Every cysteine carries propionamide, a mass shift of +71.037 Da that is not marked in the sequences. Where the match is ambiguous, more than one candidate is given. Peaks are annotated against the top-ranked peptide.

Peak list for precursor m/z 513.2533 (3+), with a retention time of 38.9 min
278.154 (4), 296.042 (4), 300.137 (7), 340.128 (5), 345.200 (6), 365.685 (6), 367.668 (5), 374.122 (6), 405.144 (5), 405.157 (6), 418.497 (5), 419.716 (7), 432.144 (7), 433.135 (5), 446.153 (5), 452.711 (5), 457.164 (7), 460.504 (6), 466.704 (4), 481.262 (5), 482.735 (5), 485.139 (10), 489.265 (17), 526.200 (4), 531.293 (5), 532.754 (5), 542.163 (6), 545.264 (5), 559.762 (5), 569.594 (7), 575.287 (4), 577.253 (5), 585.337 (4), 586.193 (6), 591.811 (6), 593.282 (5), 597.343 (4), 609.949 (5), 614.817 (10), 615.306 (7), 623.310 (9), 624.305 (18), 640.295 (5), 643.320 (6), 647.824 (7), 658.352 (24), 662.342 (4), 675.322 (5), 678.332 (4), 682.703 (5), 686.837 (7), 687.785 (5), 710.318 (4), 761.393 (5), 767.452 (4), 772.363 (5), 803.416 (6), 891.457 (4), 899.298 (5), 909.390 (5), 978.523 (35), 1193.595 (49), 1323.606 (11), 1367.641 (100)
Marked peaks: 489.265 y8++, 532.754 b9++, 658.352 y6, 675.322 y11-H2O++, 1193.595 y10, 1367.641 y11
Peptide call: GLCTDYRPSLEGR - probable
Elemental formula: C64H104N20O22S
Intensity explained: 35%
Cleavages seen: 5 of 12
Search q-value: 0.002
Stretches of unproven order: G1-L2, T4-D5, Y6-R7, P8-S9, L10-R13

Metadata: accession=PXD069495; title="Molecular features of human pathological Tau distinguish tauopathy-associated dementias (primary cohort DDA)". Material from Homo sapiens was analysed. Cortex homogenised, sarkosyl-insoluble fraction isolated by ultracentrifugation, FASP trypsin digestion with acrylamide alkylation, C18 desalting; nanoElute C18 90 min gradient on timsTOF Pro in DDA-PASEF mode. Recorded for this sample: material: cerebral cortex; clinical group: chronic traumatic encephalopathy; extract: sarkosyl-insoluble fraction. The protein sample was treated with trypsin for digestion. MS used: timsTOF Pro.